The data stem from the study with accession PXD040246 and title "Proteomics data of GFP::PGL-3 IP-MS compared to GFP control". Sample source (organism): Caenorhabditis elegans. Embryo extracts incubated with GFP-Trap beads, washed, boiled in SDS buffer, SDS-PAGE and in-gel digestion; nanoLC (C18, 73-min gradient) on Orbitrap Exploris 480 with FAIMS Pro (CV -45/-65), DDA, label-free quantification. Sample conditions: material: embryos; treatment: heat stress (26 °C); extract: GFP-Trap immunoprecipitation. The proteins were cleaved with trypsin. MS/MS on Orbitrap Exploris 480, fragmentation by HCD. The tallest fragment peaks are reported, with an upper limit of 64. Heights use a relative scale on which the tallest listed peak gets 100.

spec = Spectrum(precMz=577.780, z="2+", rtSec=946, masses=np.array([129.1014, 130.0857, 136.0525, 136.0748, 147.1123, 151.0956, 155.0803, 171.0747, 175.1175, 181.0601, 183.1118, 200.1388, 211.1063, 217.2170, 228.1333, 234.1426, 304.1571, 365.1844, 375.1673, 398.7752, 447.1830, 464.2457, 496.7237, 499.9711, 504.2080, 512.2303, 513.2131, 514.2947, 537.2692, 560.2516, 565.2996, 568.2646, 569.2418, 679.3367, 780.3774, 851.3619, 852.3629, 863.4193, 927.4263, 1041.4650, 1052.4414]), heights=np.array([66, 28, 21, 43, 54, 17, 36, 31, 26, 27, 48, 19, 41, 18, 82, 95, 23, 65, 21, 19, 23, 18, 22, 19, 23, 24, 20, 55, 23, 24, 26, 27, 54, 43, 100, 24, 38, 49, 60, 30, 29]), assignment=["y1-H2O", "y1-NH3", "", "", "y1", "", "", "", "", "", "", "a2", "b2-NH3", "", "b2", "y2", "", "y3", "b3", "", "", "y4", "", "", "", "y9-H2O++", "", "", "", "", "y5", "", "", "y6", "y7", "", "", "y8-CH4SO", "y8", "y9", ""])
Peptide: LNM[Oxidation]TNTVMSK [very strong, 99%]
Calculated monoisotopic mass: 1153.5471 Da
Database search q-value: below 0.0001
Protein match: glutamate--tRNA ligase (ears-1, Q23315)
Residues: 422-431
Protein's organism: Caenorhabditis elegans